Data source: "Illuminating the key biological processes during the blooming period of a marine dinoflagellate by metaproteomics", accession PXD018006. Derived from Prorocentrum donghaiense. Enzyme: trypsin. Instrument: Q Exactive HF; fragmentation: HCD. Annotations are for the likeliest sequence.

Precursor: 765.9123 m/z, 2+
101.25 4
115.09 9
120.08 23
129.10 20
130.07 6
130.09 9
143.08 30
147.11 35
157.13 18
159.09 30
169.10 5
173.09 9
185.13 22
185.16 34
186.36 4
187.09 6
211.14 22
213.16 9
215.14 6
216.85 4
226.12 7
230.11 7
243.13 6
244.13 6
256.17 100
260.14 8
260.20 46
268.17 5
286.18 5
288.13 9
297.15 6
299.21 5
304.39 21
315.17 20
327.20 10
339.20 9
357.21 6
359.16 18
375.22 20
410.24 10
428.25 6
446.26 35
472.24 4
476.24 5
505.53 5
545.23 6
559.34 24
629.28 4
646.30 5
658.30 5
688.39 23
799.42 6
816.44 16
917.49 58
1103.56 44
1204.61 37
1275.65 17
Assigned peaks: 115.09 a2; 129.10 y1-18; 130.09 y1-17; 143.08 b2; 147.11 y1; 157.13 internal AI-28; 159.09 imm(W); 173.09 internal AT; 185.13 internal AI; 215.14 internal EI-28; 230.11 internal TQ; 243.13 internal EI; 256.17 b3; 260.14 internal TW-28; 260.20 y2; 268.17 internal IAT-18; 286.18 internal IAT; 288.13 internal TW; 299.21 a4; 327.20 b4; 357.21 y3-18; 359.16 internal TQE; 375.22 y3; 410.24 b5-18; 428.25 b5; 446.26 y4; 545.23 internal WTQE; 559.34 y5; 688.39 y6; 799.42 y7-17; 816.44 y7; 917.49 y8; 1103.56 y9; 1204.61 y10; 1275.65 y11
Best candidate: AAIATWTQEIADLK (prob. 99%)
Mods: none
Monoisotopic mass: 1529.8090 Da
Precursor error: +0.7 ppm
Intensity explained: 77%
Backbone bonds with an ion: 12 of 13
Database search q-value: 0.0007
Order not fixed by the main ion series: none